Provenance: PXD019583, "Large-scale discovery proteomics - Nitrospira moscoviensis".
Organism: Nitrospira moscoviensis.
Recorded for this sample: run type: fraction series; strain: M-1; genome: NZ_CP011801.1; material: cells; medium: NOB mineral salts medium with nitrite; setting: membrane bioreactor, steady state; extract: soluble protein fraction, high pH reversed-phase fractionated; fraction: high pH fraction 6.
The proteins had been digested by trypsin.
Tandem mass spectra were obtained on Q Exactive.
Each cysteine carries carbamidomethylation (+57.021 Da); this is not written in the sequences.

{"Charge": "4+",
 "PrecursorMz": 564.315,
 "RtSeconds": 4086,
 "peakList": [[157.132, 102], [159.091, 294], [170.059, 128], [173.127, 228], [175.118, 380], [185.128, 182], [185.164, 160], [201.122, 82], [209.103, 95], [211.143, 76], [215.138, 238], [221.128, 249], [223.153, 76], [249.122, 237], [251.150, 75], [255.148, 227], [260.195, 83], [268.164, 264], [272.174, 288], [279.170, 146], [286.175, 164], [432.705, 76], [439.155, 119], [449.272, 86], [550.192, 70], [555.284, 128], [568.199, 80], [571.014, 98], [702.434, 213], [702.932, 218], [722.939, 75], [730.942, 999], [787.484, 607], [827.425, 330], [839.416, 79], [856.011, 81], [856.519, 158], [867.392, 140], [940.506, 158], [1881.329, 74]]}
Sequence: IEDDAHLGPFVHLRPGVLIR, 0.90
Backbone bonds with an ion: 5 of 19 | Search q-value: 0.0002 | Species: Nitrospira moscoviensis
Assignments: 730.942 y_13²⁺, 787.484 y_14²⁺, 175.118 y_1, 268.164 internal-LGP, 215.138 a_2, 702.932 y_12²⁺ 13C, 702.434 y_12²⁺, 856.519 y_15²⁺ 13C, 439.155 internal-DDAH, 571.014 y_15³⁺, 856.011 y_15²⁺